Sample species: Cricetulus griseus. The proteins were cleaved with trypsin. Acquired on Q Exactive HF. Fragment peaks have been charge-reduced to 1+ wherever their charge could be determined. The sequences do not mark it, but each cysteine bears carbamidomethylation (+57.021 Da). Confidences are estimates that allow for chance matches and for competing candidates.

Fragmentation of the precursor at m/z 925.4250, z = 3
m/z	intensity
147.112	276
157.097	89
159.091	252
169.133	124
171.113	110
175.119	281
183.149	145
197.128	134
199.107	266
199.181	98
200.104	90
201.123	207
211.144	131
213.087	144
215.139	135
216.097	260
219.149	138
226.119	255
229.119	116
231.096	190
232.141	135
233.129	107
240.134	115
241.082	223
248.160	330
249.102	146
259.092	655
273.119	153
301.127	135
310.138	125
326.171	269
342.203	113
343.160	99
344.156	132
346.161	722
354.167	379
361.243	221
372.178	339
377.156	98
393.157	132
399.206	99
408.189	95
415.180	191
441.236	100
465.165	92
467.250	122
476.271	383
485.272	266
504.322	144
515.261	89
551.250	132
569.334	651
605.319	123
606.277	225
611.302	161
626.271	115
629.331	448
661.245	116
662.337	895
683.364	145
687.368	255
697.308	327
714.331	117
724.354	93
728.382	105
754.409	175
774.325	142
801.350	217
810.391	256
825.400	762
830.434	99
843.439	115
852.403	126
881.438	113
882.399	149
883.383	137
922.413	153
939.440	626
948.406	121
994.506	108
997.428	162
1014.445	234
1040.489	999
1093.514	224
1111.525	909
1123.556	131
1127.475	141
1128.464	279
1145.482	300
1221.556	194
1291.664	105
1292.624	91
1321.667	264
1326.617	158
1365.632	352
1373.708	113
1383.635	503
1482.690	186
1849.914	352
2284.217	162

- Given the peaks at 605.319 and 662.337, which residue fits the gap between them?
  The observed gap, 57.018, agrees with the residue mass of glycine (G), 57.021.

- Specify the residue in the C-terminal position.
  Lysine (K).

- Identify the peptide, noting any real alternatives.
  EEILDNWNMFVGSQATNYGEDLTK, near certain

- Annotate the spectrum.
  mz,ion
147.112,y1 +K
248.160,y2 +T
361.243,y3 +L
476.271,y4 +D
605.319,y5 +E
662.337,y6 +G
825.400,y7 +Y
939.440,y8 +N
1040.489,y9 +T
1111.525,y10 +A
1326.617,y12 +SQ
1383.635,y13 +G
1482.690,y14 +V
259.092,b2 +EE
372.178,b3 +I
714.331,b6 +LDN
1014.445,b8 +WN
1145.482,b9 +M
922.413,y8-NH3
1093.514,y10-H2O
1365.632,y13-H2O
241.082,b2-H2O
354.167,b3-H2O
467.250,b4-H2O
697.308,b6-NH3
882.399,b7-H2O
883.383,b7-NH3
997.428,b8-NH3
1127.475,b9-H2O
1128.464,b9-NH3
231.096,a2
157.097,int VG
197.128,int LT-H2O
200.104,int QA
201.123,int LD-CO
215.139,int LT
216.097,int SQ
229.119,int LD
273.119,int GSQ
301.127,int NW
342.203,int ILD
343.160,int LDN
344.156,int GSQA
393.157,int NMF
415.180,int GEDL
465.165,int YGED
159.091,imm W

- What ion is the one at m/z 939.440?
  The peak at m/z 939.440 is assigned to y8, which represents the last 8 residues (NYGEDLTK), charge 1+.